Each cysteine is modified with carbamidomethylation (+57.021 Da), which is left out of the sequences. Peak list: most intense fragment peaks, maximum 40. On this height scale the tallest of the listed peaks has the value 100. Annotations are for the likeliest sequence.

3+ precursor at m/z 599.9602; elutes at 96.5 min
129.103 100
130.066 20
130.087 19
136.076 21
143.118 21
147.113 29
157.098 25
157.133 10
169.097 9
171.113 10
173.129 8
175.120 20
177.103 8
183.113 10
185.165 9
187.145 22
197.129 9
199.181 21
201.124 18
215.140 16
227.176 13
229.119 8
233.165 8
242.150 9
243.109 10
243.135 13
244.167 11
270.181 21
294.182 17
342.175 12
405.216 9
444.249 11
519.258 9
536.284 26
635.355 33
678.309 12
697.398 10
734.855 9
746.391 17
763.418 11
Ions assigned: 147.113 [y1], 294.182 [y2], 536.284 [y4], 635.355 [y5], 763.418 [y6], 157.098 [b2], 270.181 [b3], 678.309 [b6], 130.087 [y1-NH3], 405.216 [y3-NH3], 519.258 [y4-NH3], 746.391 [y6-NH3], 129.103 [a2], 199.181 [internal-LL-CO], 201.124 [internal-DL-CO], 215.140 [internal-IE-CO], 227.176 [internal-LL], 229.119 [internal-DL], 242.150 [internal-LQ], 243.109 [internal-NQ], 243.135 [internal-IE], 342.175 [internal-QVN]
Peptide: GVLLEIEDLQVNQFK + an iron(III) ion in place of three protons (+52.911 Da) (site open)
Confidence in the match: highly likely, 90%
Observed mass: 1796.859 Da

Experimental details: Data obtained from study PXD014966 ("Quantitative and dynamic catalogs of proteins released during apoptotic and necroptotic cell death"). The analysed material came from Homo sapiens. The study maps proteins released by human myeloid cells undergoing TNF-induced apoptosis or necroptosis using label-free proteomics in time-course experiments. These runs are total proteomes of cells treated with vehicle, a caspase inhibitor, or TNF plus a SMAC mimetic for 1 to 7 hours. Recorded for this sample: treatment: vehicle (DMSO); time: 7 h; method: label-free. Proteins were subjected to digestion with trypsin. Precursors were fragmented using HCD.